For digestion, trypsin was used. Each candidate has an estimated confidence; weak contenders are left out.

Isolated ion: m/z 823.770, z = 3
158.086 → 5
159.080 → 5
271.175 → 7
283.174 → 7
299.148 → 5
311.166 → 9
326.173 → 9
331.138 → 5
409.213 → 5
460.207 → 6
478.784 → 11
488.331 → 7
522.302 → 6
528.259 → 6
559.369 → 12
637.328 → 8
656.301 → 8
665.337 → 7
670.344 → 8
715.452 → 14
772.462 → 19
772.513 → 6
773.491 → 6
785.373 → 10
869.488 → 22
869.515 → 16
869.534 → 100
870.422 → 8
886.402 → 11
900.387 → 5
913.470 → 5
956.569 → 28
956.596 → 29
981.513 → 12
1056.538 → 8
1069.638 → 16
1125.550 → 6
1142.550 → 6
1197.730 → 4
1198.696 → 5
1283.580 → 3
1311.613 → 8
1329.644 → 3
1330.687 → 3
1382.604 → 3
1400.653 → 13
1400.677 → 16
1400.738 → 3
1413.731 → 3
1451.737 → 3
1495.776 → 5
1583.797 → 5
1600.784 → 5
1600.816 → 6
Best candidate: VSASDPLDTLGSEGALSPGGVASLLR [90%]
Modified residues: none
Molecular formula: C105H177N29O39
Monoisotopic mass: 2468.2758 Da
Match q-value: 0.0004
Neutral mass: 2468.288 Da
Fragment annotation:
mz,ion
488.331,y4
559.369,y5 +A
715.452,y7 +GV
772.462,y8 +G
869.515,y9 +P
956.569,y10 +S
478.784,y10(2+)
1069.638,y11 +L
460.207,b5
670.344,b7 +PL
785.373,b8 +D
886.402,b9 +T
1056.538,b11 +LG
1329.644,b14 +SEG
1400.653,b15 +A
1600.784,b17 +LS
271.175,y2-NH3
981.513,b10-H2O
1125.550,b12-H2O
1311.613,b14-H2O
326.173,int. DPL